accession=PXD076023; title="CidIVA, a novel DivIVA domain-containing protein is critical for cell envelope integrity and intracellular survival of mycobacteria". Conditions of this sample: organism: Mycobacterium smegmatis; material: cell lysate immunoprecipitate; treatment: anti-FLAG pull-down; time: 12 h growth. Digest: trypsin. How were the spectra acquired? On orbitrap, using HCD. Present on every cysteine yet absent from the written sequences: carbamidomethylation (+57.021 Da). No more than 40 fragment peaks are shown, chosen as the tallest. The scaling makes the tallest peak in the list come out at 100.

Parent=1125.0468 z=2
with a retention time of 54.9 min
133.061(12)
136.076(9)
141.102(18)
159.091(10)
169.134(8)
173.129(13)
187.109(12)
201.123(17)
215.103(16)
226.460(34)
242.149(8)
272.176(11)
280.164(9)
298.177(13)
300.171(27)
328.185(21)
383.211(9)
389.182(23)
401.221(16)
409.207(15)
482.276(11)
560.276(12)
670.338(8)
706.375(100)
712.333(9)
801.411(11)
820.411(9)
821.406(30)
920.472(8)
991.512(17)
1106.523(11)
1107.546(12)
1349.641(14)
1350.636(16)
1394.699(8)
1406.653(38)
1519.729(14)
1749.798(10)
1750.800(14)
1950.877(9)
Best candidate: LWTVDDLGGWDAVDPSLFDK - near certain, 99%
Elemental formula: C104H149N23O33
Monoisotopic mass: 2248.0688 Da
Precursor error: +4.5 ppm
Intensity explained: 69%
Bonds covered: 12 of 19
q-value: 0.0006
Neutral mass: 2248.079 Da
Fragment matches: 159.09 -> W immonium, 173.13 -> internal-TV-28, 187.11 -> internal-VD-28, 201.12 -> internal-TV, 215.10 -> internal-VD, 272.18 -> a2, 280.16 -> internal-PSL-18, 298.18 -> internal-PSL, 300.17 -> b2, 383.21 -> b3-18, 401.22 -> b3, 409.21 -> y3, 482.28 -> b4-18, 706.38 -> y6, 712.33 -> b6-18, 821.41 -> y7, 920.47 -> y8, 991.51 -> y9, 1106.52 -> y10, 1349.64 -> y12, 1350.64 -> y12+i, 1406.65 -> y13, 1519.73 -> y14, 1749.80 -> y16, 1750.80 -> y16+i